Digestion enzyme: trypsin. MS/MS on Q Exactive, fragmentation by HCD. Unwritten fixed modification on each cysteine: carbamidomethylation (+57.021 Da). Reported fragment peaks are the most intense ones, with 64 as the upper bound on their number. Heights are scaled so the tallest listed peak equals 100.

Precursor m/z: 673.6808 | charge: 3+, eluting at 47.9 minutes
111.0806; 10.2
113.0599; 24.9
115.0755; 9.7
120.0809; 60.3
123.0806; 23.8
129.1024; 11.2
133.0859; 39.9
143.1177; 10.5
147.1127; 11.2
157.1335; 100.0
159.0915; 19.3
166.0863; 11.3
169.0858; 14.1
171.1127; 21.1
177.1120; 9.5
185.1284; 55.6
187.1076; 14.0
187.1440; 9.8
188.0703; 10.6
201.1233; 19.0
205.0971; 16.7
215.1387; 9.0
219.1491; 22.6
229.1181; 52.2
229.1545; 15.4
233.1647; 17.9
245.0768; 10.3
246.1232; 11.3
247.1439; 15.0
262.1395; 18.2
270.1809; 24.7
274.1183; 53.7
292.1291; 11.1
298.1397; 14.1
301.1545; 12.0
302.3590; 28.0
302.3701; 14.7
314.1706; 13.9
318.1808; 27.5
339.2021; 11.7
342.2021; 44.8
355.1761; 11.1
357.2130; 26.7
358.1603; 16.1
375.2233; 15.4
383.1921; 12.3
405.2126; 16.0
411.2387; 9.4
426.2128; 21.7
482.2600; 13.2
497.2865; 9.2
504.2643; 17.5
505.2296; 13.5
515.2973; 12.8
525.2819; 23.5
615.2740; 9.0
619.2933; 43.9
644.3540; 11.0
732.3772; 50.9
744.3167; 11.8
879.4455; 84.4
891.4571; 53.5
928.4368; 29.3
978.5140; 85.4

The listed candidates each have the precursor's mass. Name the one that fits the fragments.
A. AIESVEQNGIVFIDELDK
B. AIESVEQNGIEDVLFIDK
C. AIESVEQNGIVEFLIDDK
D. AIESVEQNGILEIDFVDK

A, namely AIESVEQNGIVFIDELDK.

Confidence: high
Peak annotations:
157.1335 a2
978.5140 y8
879.4455 y7
120.0809 immonium F
185.1284 b2
229.1181 internal VE
732.3772 y6
619.2933 y5
928.4368 b9
357.2130 y3-H2O
270.1809 internal GIV
219.1491 internal VF-CO
171.1127 internal GI
201.1233 internal VE-CO
262.1395 y2
504.2643 y4
358.1603 internal IDE
375.2233 y3
247.1439 internal VF
187.1076 internal SV
314.1706 b3
505.2296 internal FIDE
482.2600 b5-H2O
383.1921 b4-H2O
129.1024 y1-H2O
147.1127 y1
143.1177 internal GI-CO
245.0768 internal DE